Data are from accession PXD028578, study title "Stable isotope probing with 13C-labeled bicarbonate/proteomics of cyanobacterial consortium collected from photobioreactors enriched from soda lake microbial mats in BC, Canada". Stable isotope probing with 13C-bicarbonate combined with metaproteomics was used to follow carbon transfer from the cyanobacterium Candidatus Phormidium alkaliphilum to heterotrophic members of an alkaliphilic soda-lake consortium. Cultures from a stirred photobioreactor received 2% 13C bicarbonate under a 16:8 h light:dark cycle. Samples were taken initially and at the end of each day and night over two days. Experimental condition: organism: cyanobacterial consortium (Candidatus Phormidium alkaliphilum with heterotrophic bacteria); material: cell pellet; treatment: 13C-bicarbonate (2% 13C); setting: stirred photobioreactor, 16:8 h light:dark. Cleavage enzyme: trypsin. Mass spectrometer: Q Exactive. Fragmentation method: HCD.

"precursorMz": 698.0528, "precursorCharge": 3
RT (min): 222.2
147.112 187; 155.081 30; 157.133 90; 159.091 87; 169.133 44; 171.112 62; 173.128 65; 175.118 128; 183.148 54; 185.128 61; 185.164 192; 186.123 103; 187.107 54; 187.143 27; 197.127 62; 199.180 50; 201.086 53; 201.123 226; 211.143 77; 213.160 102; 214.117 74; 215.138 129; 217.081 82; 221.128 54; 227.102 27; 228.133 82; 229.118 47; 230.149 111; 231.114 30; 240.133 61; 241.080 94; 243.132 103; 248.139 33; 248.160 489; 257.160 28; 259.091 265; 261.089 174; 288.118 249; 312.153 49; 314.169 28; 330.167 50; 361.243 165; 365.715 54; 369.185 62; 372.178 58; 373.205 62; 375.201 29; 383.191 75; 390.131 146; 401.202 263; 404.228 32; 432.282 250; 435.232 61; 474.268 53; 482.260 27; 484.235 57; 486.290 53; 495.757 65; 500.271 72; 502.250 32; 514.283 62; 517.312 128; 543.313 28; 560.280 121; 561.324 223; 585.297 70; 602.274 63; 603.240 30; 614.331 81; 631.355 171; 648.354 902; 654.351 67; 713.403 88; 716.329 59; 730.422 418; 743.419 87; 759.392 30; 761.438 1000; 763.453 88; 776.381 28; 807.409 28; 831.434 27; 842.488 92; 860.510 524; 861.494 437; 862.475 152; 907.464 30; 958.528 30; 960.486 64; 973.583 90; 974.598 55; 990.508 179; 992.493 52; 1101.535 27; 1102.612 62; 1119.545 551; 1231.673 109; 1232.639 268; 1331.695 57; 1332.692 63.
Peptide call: KQFINVMEELVLSEAITK
Est. probability: 99%
Alternatives: nothing close
Explained intensity: 77%
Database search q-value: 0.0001
Ion assignments: 147.112: y1; 157.133: internal AI-28; 173.128: internal LS-28; 185.128: internal AI; 185.164: internal LV-28; 186.123: internal NV-28; 187.143: internal IT-28; 197.127: internal IT-18; 201.086: internal EA; 201.123: internal LS; 213.160: internal LV; 214.117: internal NV; 215.138: internal IT; 217.081: internal SE; 228.133: internal IN; 230.149: y2-18; 231.114: internal VM; 240.133: b2-17; 241.080: internal EE-18; 243.132: internal EL; 248.160: y2; 257.160: b2; 259.091: internal EE; 261.089: internal ME; 288.118: internal SEA; 312.153: internal LSE-18; 314.169: internal EAI; 330.167: internal LSE; 361.243: y3; 365.715: b6^2+; 372.178: internal EEL; 375.201: internal FIN; 390.131: internal MEE; 401.202: internal LSEA; 404.228: b3; 432.282: y4; 474.268: internal FINV; 495.757: b8^2+; 517.312: b4; 543.313: y5-18; 560.280: b9^2+; 561.324: y5; 614.331: b5-17; 631.355: b5; 648.354: y6; 713.403: b6-17; 730.422: b6; 761.438: y7; 842.488: y8-18; 860.510: y8; 973.583: y9; 990.508: b8; 1101.535: b9-18; 1119.545: b9; 1231.673: y11; 1232.639: b10; 1331.695: b11; 1332.692: b11 iso1